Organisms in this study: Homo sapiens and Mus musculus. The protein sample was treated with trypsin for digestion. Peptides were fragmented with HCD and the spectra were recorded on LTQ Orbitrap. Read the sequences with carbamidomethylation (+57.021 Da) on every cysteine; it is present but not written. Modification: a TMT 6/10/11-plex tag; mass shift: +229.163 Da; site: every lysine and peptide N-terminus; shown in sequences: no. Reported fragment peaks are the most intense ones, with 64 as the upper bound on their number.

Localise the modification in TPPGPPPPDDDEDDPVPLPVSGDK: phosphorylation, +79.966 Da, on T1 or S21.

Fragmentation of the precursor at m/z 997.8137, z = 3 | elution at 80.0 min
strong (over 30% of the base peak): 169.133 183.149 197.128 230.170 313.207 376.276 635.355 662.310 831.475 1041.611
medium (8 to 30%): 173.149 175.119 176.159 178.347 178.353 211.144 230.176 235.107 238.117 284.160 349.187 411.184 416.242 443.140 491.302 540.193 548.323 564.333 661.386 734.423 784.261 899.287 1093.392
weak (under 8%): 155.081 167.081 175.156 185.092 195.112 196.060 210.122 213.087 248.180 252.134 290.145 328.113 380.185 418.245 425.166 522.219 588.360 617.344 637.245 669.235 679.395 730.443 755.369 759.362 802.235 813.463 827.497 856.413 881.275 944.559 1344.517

The site is T1, that is, T(ph)PPGPPPPDDDEDDPVPLPVSGDK. The site that agrees with y4 at 635.355, y6 at 831.475 and y8 at 1041.611 is T1 and not S21.

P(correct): 0.99
Fragment assignments: 376.276: y1 | 491.302: y2 | 548.323: y3 | 635.355: y4 | 734.423: y5 | 831.475: y6 | 416.242: y6^2 | 944.559: y7 | 1041.611: y8 | 411.184: b1 | 662.310: b4 | 759.362: b5 | 856.413: b6 | 617.344: y4-H2O | 813.463: y6-H2O | 564.333: b4-H3PO4 | 661.386: b5-H3PO4 | 155.081: int PG | 169.133: int PV-CO | 183.149: int PL-CO | 185.092: int PD-CO | 195.112: int PP | 197.128: int PV | 211.144: int PL | 213.087: int PD | 252.134: int PPG | 284.160: int PVS | 328.113: int PDD | 349.187: int PPGP | 425.166: int PPDD | 443.140: int PDDD | 522.219: int PPPDD | 540.193: int PPDDD | 637.245: int PPPDDD | 669.235: int PPDDDE | 230.170: tag ion